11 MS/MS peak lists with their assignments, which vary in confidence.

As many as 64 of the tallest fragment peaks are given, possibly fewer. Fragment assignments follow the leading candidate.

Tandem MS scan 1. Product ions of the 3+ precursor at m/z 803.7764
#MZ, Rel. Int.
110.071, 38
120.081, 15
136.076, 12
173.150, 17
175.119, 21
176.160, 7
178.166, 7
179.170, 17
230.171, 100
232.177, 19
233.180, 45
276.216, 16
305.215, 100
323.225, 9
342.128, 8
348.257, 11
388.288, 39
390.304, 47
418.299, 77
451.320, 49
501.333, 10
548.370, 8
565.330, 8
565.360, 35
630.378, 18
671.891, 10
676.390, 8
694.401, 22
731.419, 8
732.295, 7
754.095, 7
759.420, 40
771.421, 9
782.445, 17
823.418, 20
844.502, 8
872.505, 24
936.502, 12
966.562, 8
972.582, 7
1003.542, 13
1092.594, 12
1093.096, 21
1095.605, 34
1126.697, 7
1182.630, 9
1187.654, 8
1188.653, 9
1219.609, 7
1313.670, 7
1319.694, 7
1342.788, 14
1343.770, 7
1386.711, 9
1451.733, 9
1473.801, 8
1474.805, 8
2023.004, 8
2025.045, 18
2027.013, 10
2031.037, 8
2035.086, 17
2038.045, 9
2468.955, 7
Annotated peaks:
m/z 451.32: y1 +K[+304.2071]
m/z 565.36: y2 +N
m/z 694.40: y3 +E
m/z 1126.70: y4 +K[+304.2071]
m/z 1342.79: y6 +SE
m/z 671.89: y6 2+
m/z 1473.80: y7 +M
m/z 418.30: b1 +[+304.2071]-L
m/z 565.33: b2 +M[+15.9949]
m/z 823.42: b4 +EE
m/z 936.50: b5 +I
m/z 676.39: y3-H2O
m/z 501.33: b2-CH4SO
m/z 630.38: b3-CH4SO
m/z 759.42: b4-CH4SO
m/z 872.51: b5-CH4SO
m/z 1003.54: b6-CH4SO
m/z 1219.61: b8-CH4SO
m/z 390.30: a1
m/z 782.45: precursor-CH4SO 3+
m/z 305.22: intact tag
m/z 1474.81: y7 13C
Possible sequences:
1. [+304.2071]-LM[+15.9949]EEIMSEK[+304.2071]ENK[+304.2071] (confidence 0.99)
Mods: a TMTpro tag on the N-terminus, oxidation on M2, a TMTpro tag on K9 and a TMTpro tag on K12; Chemical formula: C85[13C]21H180N18[15N]6O33S2; Monoisotopic mass: 2408.3113 Da; Measured neutral mass: 2408.307 Da

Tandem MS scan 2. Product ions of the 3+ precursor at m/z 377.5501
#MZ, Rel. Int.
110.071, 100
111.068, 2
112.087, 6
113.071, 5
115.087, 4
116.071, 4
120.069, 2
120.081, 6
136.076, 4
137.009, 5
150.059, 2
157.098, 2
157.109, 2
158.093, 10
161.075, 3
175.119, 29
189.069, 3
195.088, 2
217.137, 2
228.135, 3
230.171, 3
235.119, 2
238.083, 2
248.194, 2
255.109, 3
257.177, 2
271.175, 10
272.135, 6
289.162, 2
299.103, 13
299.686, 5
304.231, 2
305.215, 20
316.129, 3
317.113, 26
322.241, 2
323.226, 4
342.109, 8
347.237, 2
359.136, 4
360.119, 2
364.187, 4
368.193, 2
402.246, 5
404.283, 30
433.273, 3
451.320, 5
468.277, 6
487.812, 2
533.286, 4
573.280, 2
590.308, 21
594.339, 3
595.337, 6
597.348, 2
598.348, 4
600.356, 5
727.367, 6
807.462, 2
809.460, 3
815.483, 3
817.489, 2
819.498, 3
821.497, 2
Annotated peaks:
m/z 175.12: y1 +R
m/z 289.16: y2 +N
m/z 402.25: y3 +L
m/z 533.29: y4 +M
m/z 590.31: y5 +G
m/z 727.37: y6 +H
m/z 364.19: y6 2+
m/z 404.28: b1 +[+304.2071]-V
m/z 271.18: b2 2+ +H
m/z 299.69: b3 2+ +G
m/z 157.11: y1-H2O
m/z 158.09: y1-NH3
m/z 272.14: y2-NH3
m/z 573.28: y5-NH3
m/z 161.08: internal GM-CO
m/z 189.07: internal GM
m/z 195.09: internal HG
m/z 228.14: internal LN
m/z 110.07: H immonium
m/z 112.09: R-NH3 immonium
m/z 305.22: intact tag
Possible sequences:
1. [+304.2071]-VHGMLNR (confidence 0.99)
Mods: a TMTpro tag on the N-terminus; Chemical formula: C42[13C]7H84N14[15N]2O12S; Monoisotopic mass: 1129.6351 Da; Measured neutral mass: 1129.628 Da

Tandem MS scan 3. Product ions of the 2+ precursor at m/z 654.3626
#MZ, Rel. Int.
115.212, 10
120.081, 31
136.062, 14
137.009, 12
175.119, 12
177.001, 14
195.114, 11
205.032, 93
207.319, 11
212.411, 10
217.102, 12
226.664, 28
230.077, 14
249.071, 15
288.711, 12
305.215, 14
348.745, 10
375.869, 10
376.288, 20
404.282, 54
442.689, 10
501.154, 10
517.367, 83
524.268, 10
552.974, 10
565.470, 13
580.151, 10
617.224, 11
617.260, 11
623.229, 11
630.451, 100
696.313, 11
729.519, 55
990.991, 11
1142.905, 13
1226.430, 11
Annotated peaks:
m/z 249.07: y2 +DD
m/z 404.28: b1 +[+304.2071]-V
m/z 517.37: b2 +L
m/z 630.45: b3 +L
m/z 729.52: b4 +V
m/z 376.29: a1
m/z 217.10: internal LC
m/z 230.08: internal GGD
m/z 305.22: intact tag
Possible sequences:
1. [+304.2071]-VLLVLCGGDD (confidence 0.99)
Mods: a TMTpro tag on the N-terminus; Chemical formula: C51[13C]7H99N11[15N]2O18S; Monoisotopic mass: 1306.7127 Da; Measured neutral mass: 1306.711 Da

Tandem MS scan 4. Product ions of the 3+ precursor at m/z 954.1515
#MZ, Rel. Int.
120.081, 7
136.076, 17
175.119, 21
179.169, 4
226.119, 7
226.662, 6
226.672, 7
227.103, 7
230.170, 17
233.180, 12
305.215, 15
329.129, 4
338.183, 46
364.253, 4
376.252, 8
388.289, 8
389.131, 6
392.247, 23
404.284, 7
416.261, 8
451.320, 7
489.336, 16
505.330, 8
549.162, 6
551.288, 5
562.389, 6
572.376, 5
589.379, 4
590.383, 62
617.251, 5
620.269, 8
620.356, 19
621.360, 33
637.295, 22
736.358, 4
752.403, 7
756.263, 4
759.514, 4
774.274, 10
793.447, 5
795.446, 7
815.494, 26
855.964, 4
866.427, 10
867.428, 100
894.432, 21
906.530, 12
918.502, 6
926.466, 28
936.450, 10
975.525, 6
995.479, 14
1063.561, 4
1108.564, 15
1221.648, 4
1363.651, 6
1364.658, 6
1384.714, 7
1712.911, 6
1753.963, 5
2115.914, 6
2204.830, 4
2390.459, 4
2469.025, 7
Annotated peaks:
m/z 175.12: y1 +R
m/z 338.18: y2 +Y
m/z 637.30: y5 +PSD
m/z 736.36: y6 +V
m/z 894.43: y8 +GT
m/z 995.48: y9 +T
m/z 1108.56: y10 +L
m/z 1221.65: y11 +I
m/z 1384.71: y12 +Y
m/z 376.25: b1 +[+304.2071]-A
m/z 489.34: b2 +L
m/z 590.38: b3 +T
m/z 815.49: b5 +PQ
m/z 918.50: b6 +C
m/z 975.53: b7 +G
m/z 1363.65: b11
m/z 620.27: y5-NH3
m/z 572.38: b3-H2O
m/z 562.39: a3
m/z 226.12: internal PQ
m/z 329.13: internal PQC
m/z 389.13: internal SGED
m/z 136.08: Y immonium
m/z 305.22: intact tag
m/z 1364.66: b11 13C
Possible sequences:
1. [+304.2071]-ALTPQCGSGEDLYILTGTVPSDYR (confidence 0.99)
Mods: a TMTpro tag on the N-terminus; Chemical formula: C119[13C]7H199N29[15N]2O42S; Monoisotopic mass: 2859.4285 Da; Measured neutral mass: 2859.433 Da

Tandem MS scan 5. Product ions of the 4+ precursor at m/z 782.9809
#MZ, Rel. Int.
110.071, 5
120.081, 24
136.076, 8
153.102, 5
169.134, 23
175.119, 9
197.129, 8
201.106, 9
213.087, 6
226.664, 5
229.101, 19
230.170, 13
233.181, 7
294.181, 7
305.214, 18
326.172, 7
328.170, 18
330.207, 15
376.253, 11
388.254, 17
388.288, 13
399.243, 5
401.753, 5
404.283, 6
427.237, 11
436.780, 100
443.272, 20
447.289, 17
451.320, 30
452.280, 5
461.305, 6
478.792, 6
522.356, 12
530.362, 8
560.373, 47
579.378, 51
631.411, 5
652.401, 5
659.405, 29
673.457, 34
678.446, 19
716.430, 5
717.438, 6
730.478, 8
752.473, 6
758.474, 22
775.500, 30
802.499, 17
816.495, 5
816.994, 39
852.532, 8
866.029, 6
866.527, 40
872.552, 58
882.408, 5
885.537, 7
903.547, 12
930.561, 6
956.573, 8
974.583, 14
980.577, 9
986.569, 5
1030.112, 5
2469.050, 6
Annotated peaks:
m/z 451.32: y1 +K[+304.2071]
m/z 522.36: y2 +A
m/z 579.38: y3 +G
m/z 678.45: y4 +V
m/z 775.50: y5 +P
m/z 388.25: y5 2+
m/z 872.55: y6 +P
m/z 436.78: y6 2+
m/z 376.25: b1 +[+304.2071]-A
m/z 447.29: b2 +A
m/z 560.37: b3 +I
m/z 673.46: b4 +L
m/z 802.50: b5 +E
m/z 903.55: b6 +T
m/z 974.58: b7 +A
m/z 752.47: b9 2+ +PK[+304.2071]
m/z 816.99: b10 2+ +E
m/z 866.53: b11 2+ +V
m/z 980.58: b13 2+ +PM
m/z 1030.11: b14 2+ +V
m/z 758.47: y5-NH3
m/z 885.54: b6-H2O
m/z 956.57: b7-H2O
m/z 169.13: internal VP-CO
m/z 197.13: internal VP
m/z 201.11: internal PM-CO
m/z 229.10: internal PM
m/z 294.18: internal VPP
m/z 326.17: internal EVP
m/z 328.17: internal VPM
m/z 427.24: internal VPMV
m/z 530.36: internal PK[+304.2071]
m/z 659.41: internal PK[+304.2071]E
m/z 986.57: internal PK[+304.2071]EVPM
m/z 305.21: intact tag
Possible sequences:
1. [+304.2071]-AAILETAPK[+304.2071]EVPMVVVPPVGAK[+304.2071] (confidence 0.99)
Mods: a TMTpro tag on the N-terminus, a TMTpro tag on K9 and a TMTpro tag on K22; Chemical formula: C126[13C]21H249N27[15N]6O37S; Monoisotopic mass: 3127.8865 Da; Measured neutral mass: 3127.894 Da

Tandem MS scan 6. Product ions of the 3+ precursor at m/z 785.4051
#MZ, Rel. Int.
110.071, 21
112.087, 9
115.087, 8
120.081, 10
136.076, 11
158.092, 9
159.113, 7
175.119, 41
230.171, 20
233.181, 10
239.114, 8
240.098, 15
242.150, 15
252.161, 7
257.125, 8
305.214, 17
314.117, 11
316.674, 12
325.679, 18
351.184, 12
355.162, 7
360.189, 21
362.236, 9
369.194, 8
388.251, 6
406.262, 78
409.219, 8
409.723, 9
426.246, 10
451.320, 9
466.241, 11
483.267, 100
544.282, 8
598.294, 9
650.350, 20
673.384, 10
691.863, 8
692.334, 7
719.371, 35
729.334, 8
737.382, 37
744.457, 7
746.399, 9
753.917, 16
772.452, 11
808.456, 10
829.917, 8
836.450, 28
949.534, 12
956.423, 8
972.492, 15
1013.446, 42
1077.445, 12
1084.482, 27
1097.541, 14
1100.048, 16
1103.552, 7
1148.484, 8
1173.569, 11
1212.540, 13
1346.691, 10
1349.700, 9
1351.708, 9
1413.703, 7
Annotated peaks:
m/z 175.12: y1 +R
m/z 746.40: y6
m/z 972.49: y8 +PE
m/z 1173.57: y10 +SN
m/z 829.92: y14 2+
m/z 691.86: b9 2+
m/z 158.09: y1-NH3
m/z 112.09: R-NH3 immonium
m/z 136.08: Y immonium
m/z 305.21: intact tag
Possible sequences:
1. [+304.2071]-LYDRSLESNPEQLQAMR (confidence 0.90)
Mods: a TMTpro tag on the N-terminus; Chemical formula: C94[13C]7H165N27[15N]2O33S; Monoisotopic mass: 2353.2021 Da; Measured neutral mass: 2353.193 Da

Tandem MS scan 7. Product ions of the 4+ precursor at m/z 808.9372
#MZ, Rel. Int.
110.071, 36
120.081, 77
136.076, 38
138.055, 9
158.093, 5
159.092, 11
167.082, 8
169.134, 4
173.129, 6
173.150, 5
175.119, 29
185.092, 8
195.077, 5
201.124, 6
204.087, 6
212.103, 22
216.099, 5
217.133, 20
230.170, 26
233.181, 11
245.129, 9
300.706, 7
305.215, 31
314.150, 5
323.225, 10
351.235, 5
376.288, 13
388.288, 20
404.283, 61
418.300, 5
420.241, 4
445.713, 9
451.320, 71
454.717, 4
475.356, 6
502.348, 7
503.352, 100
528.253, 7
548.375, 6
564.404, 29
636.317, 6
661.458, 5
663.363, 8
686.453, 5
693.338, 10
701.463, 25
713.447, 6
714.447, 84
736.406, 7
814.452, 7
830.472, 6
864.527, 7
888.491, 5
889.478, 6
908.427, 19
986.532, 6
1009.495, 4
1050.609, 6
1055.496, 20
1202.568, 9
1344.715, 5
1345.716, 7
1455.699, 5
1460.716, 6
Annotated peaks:
m/z 451.32: y1 +K[+304.2071]
m/z 564.40: y2 +I
m/z 701.46: y3 +H
m/z 351.24: y3 2+
m/z 864.53: y4 +Y
m/z 1050.61: y5 +W
m/z 986.53: y11 2+
m/z 404.28: b1 +[+304.2071]-V
m/z 503.35: b2 +V
m/z 714.45: b4 +PN
m/z 376.29: a1
m/z 475.36: a2
m/z 686.45: a4
m/z 212.10: internal PN
m/z 217.13: internal PF-CO
m/z 245.13: internal PF
m/z 110.07: H immonium
m/z 120.08: F immonium
m/z 136.08: Y immonium
m/z 159.09: W immonium
m/z 305.22: intact tag
Possible sequences:
1. [+304.2071]-VVPNPFSESGGDMK[+304.2071]EWYHIK[+304.2071] (confidence 0.90)
Mods: a TMTpro tag on the N-terminus, a TMTpro tag on K14 and a TMTpro tag on K20; Chemical formula: C130[13C]21H229N29[15N]6O40S; Monoisotopic mass: 3231.7208 Da; Measured neutral mass: 3231.720 Da

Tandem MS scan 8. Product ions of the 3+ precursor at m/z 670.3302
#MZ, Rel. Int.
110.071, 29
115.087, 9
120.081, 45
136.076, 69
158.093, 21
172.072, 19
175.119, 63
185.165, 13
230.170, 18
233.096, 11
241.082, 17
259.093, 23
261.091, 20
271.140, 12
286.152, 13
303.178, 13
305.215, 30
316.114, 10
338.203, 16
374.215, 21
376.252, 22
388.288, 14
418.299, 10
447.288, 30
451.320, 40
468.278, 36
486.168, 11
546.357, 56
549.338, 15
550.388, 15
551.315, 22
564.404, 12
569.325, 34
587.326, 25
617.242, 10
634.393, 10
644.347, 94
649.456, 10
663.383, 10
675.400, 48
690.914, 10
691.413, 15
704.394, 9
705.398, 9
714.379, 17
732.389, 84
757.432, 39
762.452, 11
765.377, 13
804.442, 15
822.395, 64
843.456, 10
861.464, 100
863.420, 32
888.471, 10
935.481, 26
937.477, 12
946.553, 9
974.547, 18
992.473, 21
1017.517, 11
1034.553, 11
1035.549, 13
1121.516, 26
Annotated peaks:
m/z 175.12: y1 +R
m/z 303.18: y3 +GA
m/z 374.22: y4 +A
m/z 587.33: y6 +NV
m/z 644.35: y7 +G
m/z 757.43: y8 +L
m/z 888.47: y9 +M
m/z 1017.52: y10 +E
m/z 468.28: b1 +[+304.2071]-Y
m/z 569.33: b2 +T
m/z 732.39: b3 +Y
m/z 992.47: b5 +ME
m/z 1121.52: b6 +E
m/z 158.09: y1-NH3
m/z 286.15: y3-NH3
m/z 551.32: b2-H2O
m/z 714.38: b3-H2O
m/z 704.39: a3
m/z 172.07: internal GN
m/z 233.10: internal ME-CO
m/z 241.08: internal EE-H2O
m/z 259.09: internal EE
m/z 261.09: internal ME
m/z 271.14: internal GNV
m/z 136.08: Y immonium
m/z 305.22: intact tag
Possible sequences:
1. [+304.2071]-YTYMEEMLGNVAGAR (confidence 0.99)
Mods: a TMTpro tag on the N-terminus; Chemical formula: C81[13C]7H138N20[15N]2O27S2; Monoisotopic mass: 2007.9719 Da; Measured neutral mass: 2007.969 Da

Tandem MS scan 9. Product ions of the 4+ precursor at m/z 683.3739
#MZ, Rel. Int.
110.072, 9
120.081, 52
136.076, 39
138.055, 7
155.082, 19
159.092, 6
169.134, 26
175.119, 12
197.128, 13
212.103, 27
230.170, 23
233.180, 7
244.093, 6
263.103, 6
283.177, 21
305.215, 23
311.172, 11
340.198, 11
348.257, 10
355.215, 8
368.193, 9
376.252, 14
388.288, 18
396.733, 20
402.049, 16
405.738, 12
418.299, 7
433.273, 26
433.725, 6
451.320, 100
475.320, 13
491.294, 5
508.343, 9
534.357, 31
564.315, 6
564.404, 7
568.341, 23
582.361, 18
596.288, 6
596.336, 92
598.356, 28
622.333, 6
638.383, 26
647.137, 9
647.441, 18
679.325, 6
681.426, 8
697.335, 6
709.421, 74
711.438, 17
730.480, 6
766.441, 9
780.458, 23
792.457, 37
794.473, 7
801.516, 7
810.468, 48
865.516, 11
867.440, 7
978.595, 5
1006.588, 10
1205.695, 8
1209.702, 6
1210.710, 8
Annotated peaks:
m/z 451.32: y1 +K[+304.2071]
m/z 598.36: y2 +M[+15.9949]
m/z 711.44: y3 +L
m/z 376.25: b1 +[+304.2071]-A
m/z 433.27: b2 +G
m/z 596.34: b3 +Y
m/z 709.42: b4 +I
m/z 810.47: b5 +T
m/z 1006.59: b7 +PV
m/z 534.36: y2-CH4SO
m/z 647.44: y3-CH4SO
m/z 794.47: y4-CH4SO
m/z 865.52: y5-CH4SO
m/z 792.46: b5-H2O
m/z 348.26: a1
m/z 568.34: a3
m/z 681.43: a4
m/z 978.60: a7
m/z 155.08: internal PG
m/z 169.13: internal PV-CO
m/z 197.13: internal PV
m/z 212.10: internal PGG
m/z 311.17: internal VPGG
m/z 368.19: internal PGGVG
m/z 136.08: Y immonium
m/z 305.22: intact tag
Possible sequences:
1. [+304.2071]-AGYITPVPGGVGPMTVAM[+15.9949]LM[+15.9949]K[+304.2071] (confidence 0.70)
2. [+304.2071]-AGYITPVPGGVGPM[+15.9949]TVAMLM[+15.9949]K[+304.2071] (confidence 0.20)
Too few site-determining ions to place the modification firmly.
Measured neutral mass: 2729.466 Da

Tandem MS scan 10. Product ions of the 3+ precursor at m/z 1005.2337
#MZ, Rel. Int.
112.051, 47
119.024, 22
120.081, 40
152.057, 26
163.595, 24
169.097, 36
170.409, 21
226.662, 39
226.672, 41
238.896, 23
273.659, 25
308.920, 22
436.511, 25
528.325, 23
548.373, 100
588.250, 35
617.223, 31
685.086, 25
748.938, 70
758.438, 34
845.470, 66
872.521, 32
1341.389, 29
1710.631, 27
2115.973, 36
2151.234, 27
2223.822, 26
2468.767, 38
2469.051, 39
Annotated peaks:
m/z 548.37: y2 +PK[+304.2071]
m/z 758.44: b5
m/z 845.47: b6 +S
m/z 2151.23: y17-H2O
m/z 588.25: internal PPFMD
m/z 120.08: F immonium
Possible sequences:
1. [+304.2071]-EGPVASPPFMDLEQAVLPAVIPK[+304.2071] (confidence 0.60)
2. other (confidence 0.40)
Measured neutral mass: 3012.679 Da

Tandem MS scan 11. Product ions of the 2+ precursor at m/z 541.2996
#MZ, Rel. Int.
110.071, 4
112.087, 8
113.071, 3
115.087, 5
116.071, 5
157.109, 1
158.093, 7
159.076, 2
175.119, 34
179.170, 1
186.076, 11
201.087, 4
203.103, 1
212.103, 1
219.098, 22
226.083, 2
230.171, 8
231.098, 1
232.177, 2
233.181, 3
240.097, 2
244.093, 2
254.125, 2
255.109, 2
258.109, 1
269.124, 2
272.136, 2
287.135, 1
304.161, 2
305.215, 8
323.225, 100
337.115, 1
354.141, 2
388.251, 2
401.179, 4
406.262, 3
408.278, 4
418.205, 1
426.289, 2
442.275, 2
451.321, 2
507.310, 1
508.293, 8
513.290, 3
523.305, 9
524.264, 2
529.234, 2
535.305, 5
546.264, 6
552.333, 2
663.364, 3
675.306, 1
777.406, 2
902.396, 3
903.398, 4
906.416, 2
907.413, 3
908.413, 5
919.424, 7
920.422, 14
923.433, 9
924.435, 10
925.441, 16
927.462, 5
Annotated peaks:
m/z 175.12: y1 +R
m/z 157.11: y1-H2O
m/z 158.09: y1-NH3
m/z 272.14: y2-NH3
m/z 112.09: R-NH3 immonium
m/z 305.22: intact tag
Possible sequences:
1. [+304.2071]-STTQANR (confidence 0.60)
2. other (confidence 0.40)
Measured neutral mass: 1080.585 Da

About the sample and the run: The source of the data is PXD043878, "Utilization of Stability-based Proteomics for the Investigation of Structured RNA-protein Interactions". This one is from Homo sapiens. Proteolysis: trypsin. Spectra were acquired by HCD fragmentation; the instrument was Orbitrap Exploris 480.